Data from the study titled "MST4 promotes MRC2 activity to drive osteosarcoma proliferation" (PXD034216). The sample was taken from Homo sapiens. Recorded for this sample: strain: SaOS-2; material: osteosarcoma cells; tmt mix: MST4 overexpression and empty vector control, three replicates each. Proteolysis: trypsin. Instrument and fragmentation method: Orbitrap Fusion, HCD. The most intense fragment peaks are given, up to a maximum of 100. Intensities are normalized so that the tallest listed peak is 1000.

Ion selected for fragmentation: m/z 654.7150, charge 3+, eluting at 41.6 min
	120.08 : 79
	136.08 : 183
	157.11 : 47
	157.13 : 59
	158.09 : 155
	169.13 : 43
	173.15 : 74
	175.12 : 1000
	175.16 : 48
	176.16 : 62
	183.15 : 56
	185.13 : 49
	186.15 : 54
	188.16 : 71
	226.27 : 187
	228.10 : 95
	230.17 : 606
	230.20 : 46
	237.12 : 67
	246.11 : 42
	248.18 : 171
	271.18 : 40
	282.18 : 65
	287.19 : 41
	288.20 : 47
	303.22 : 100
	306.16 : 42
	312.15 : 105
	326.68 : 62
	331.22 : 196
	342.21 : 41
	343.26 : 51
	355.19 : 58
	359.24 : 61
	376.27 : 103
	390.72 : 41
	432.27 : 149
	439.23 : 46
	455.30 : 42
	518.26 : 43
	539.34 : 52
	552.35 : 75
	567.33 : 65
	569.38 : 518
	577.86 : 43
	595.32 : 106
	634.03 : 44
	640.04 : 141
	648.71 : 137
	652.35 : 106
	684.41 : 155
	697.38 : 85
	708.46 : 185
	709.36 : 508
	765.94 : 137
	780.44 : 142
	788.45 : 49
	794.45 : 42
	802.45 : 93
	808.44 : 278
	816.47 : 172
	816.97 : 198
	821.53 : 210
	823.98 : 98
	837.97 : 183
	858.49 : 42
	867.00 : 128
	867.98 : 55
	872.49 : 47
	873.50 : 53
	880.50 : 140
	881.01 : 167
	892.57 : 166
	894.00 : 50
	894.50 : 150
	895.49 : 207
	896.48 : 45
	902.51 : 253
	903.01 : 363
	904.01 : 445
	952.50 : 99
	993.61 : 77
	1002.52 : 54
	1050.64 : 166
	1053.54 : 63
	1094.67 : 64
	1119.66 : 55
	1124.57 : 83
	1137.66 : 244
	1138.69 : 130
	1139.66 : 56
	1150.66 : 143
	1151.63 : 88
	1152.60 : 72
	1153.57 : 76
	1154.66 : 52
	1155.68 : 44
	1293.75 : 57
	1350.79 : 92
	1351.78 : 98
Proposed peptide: [+229.1629]-TTYGGVSGTAIRPIALR
How sure: confident, 99%
Chemical formula: C84[13C]4H149N24[15N]O25 | Monoisotopic mass: 1961.1261 Da | Matched intensity: 61% | Backbone bonds with an ion: 13 of 16 | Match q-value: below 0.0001 | Source protein: Dihydropyrimidine dehydrogenase [NADP(+)] (DPYD, Q12882) | Position in protein: 760-776 | Protein's organism: Homo sapiens | Neutral mass: 1961.123 Da
Peak assignments: immonium Y at 136.08 | y1-H2O at 157.11 | internal AI-CO at 157.13 | y1-NH3 at 158.09 | y1 at 175.12 | internal AI at 185.13 | internal SGT-H2O at 228.10 | cleaved tag at 230.17 | internal SGT at 246.11 | y2-NH3 at 271.18 | internal PIA at 282.18 | y2 at 288.20 | a1 at 303.22 | b1 at 331.22 | y3-NH3 at 342.21 | y3 at 359.24 | b2 at 432.27 | y8 2+ at 455.30 | y5-NH3 at 552.35 | a3 at 567.33 | y5 at 569.38 | y11 2+ at 577.86 | b3 at 595.32 | parent-H2O 3+ at 648.71 | b4 at 652.35 | y14 2+ at 684.41 | b12 2+ at 697.38 | y6-NH3 at 708.46 | b5 at 709.36 | y15 2+ at 765.94 | a6 at 780.44 | b14 2+ at 802.45 | b6 at 808.44 | y16 2+ at 816.47 | y16 2+ isotope at 816.97 | y7-NH3 at 821.53 | b15 2+ at 837.97 | y8-NH3 at 892.57 | b16 2+ at 894.50 | b8 at 952.50 | y9-NH3 at 993.61 | y10-NH3 at 1050.64 | b9 at 1053.54 | b10 at 1124.57 | y11-NH3 at 1137.66 | y13-NH3 at 1293.75 | y14-NH3 at 1350.79 | y14-NH3 isotope at 1351.78